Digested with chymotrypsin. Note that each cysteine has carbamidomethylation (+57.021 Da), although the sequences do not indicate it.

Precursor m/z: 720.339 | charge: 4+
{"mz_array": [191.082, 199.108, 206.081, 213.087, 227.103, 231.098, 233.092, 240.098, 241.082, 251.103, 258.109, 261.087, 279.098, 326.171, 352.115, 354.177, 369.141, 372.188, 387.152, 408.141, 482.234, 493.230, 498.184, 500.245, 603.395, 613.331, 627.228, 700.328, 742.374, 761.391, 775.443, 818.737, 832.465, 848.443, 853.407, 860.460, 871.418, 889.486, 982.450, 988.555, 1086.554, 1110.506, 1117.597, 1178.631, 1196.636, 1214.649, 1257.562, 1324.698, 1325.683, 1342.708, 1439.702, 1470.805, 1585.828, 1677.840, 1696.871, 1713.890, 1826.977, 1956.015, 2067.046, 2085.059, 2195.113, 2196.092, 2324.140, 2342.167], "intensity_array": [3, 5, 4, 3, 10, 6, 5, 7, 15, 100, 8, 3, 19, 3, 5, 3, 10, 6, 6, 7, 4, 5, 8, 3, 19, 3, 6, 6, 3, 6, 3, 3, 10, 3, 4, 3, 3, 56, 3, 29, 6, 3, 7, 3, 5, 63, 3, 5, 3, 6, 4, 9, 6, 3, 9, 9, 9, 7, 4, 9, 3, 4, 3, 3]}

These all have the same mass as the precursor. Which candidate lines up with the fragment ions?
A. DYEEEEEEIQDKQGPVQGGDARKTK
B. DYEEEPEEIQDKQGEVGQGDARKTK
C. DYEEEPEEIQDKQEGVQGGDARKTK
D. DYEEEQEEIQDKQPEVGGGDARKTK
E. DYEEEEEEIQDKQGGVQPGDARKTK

D, sequence DYEEEQEEIQDKQPEVGGGDARKTK. Matches among the b and y ions: 6 for A, 5 for B, 6 for C, 17 for D and 5 for E.

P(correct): 99%
Peaks accounted for:
603.395  y5
775.443  y7
832.465  y8
889.486  y9
988.555  y10
1117.597  y11
1214.649  y12
1342.708  y13
1470.805  y14
1585.828  y15
1713.890  y16
1826.977  y17
1956.015  y18
2085.059  y19
2342.167  y21
279.098  b2
408.141  b3
1196.636  y12-H2O
1324.698  y13-H2O
1325.683  y13-NH3
1696.871  y16-NH3
848.443  y16-H2O^2
2067.046  y19-H2O
2195.113  y20-H2O
2196.092  y20-NH3
2324.140  y21-H2O
261.087  b2-H2O
251.103  a2
199.108  int(PE-CO)
227.103  int(PE)
240.098  int(EQ-H2O)
258.109  int(EQ)
326.171  int(PEV)
369.141  int(EEQ-H2O)
372.188  int(QDK)
387.152  int(EEQ)
500.245  int(QDKQ)